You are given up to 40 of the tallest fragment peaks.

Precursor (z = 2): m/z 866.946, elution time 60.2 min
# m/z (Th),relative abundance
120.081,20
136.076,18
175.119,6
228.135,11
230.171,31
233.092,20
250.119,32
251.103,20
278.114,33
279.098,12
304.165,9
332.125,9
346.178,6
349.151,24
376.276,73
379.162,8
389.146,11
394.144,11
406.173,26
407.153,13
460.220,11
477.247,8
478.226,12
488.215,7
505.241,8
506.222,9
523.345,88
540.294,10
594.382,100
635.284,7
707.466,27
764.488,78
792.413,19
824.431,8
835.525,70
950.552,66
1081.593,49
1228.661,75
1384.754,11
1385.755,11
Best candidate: NYAGVFMDAGLAFK[TMT6plex] (90%)
Modifications: a TMT 6/10/11-plex tag on K14
Share of listed intensity explained: 85%
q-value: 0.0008
Protein match: Complement C3 (C3, P01027)
Residues: 633-646
Observed mass: 1731.877 Da
Peak identities:
y1+	376.28
y2+	523.35
y3+	594.38
y4+	707.47
y5+	764.49
y6+	835.53
y7+	950.55
y8+	1081.59
y9+	1228.66
y11+	1384.75
b2+	278.11
b3+	349.15
b4+	406.17
b5+	505.24
b3-NH3+	332.13
b4-NH3+	389.15
b5-NH3+	488.22
b6-NH3+	635.28
a2+	250.12
a5+	477.25
internal AGV	228.14
internal GVF	304.17
internal FMD	394.14
imm. F	120.08
imm. Y	136.08
whole tag	230.17
y11+ isotope	1385.76

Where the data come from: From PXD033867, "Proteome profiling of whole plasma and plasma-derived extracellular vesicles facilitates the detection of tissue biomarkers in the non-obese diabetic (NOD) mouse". The sample was sourced from Mus musculus. Sample conditions: strain: NOD; fraction: HiRIEF fraction 02. The digestion used trypsin. Acquisition: HCD on Q Exactive HF.